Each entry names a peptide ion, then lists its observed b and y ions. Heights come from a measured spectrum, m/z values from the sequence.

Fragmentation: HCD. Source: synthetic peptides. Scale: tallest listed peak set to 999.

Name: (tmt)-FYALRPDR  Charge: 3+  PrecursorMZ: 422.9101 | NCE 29
[175.119, 779] = y1,[194.103, 100] = y3(2+),[272.154, 20] = y4(2+),[290.146, 40] = y2,[328.696, 20] = y5(2+),[364.214, 30] = y6(2+),[377.239, 240] = b1,[387.199, 799] = y3,[440.766, 350] = b5(2+),[445.746, 170] = y7(2+),
[489.292, 30] = b6(2+),[540.302, 500] = b2,[546.806, 999] = b7(2+),[611.339, 719] = b3,[724.423, 140] = b4

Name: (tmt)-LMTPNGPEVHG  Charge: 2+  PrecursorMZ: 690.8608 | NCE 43
[213.098, 999] = y2,[312.167, 70] = y3,[343.254, 440] = b1,[474.295, 579] = b2,[538.262, 20] = y5,[575.342, 879] = b3,[595.283, 30] = y6,[786.438, 160] = b5,[806.379, 20] = y8,[843.460, 340] = b6,
[940.512, 10] = b7,[1069.555, 120] = b8

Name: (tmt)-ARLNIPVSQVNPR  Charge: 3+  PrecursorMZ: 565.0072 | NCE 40
[175.119, 320] = y1,[229.158, 150] = b2(2+),[272.172, 310] = y2,[342.721, 519] = b4(2+),[386.215, 90] = y3,[399.263, 140] = b5(2+),[447.790, 390] = b6(2+),[448.751, 50] = y8(2+),[457.308, 50] = b2,[485.283, 140] = y4,
[497.324, 200] = b7(2+),[540.840, 220] = b8(2+),[604.869, 480] = b9(2+),[613.342, 120] = y5,[654.404, 90] = b10(2+),[684.435, 160] = b4,[700.374, 649] = y6,[711.425, 70] = b11(2+),[797.519, 80] = b5,[799.442, 340] = y7,
[896.495, 999] = y8

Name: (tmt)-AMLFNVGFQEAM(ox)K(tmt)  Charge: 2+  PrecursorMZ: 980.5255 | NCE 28
[301.207, 470] = b1,[376.276, 689] = y1,[432.248, 759] = b2,[523.311, 220] = y2,[545.332, 919] = b3,[594.348, 280] = y3,[692.400, 679] = b4,[723.391, 120] = y4,[806.443, 719] = b5,[851.449, 210] = y5,
[905.512, 999] = b6,[962.533, 270] = b7,[998.518, 170] = y6,[1055.539, 749] = y7,[1109.602, 210] = b8,[1154.608, 180] = y8,[1237.660, 200] = b9,[1268.651, 290] = y9,[1366.703, 200] = b10,[1415.719, 190] = y10,
[1437.740, 110] = b11

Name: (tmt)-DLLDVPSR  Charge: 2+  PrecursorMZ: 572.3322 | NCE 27
[175.119, 90] = y1,[345.197, 80] = b1,[359.204, 70] = y3,[458.281, 999] = b2,[571.365, 20] = b3,[686.392, 380] = b4,[785.461, 50] = b5,[799.467, 20] = y7,[969.545, 10] = b7

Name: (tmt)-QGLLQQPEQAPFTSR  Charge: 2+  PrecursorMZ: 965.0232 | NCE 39
[175.119, 390] = y1,[262.151, 140] = y2,[358.229, 759] = b1,[363.199, 110] = y3,[415.250, 799] = b2,[510.267, 40] = y4,[528.334, 999] = b3,[607.320, 400] = y5,[641.418, 519] = b4,[678.357, 160] = y6,
[769.477, 460] = b5,[806.416, 220] = y7,[897.536, 410] = b6,[935.458, 30] = y8,[1032.511, 430] = y9,[1123.631, 60] = b8,[1160.569, 110] = y10,[1251.689, 60] = b9,[1288.628, 100] = y11,[1322.727, 40] = b10,
[1401.712, 80] = y12,[1514.796, 20] = y13,[1571.818, 50] = y14

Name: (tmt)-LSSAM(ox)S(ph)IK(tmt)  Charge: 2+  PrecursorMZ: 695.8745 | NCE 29
[343.254, 689] = b1,[376.276, 999] = y1,[430.286, 320] = b2,[489.360, 929] = y2,[517.318, 140] = b3,[588.355, 260] = b4,[735.391, 90] = b5,[803.394, 30] = y4,[874.431, 30] = y5,[1048.495, 80] = y7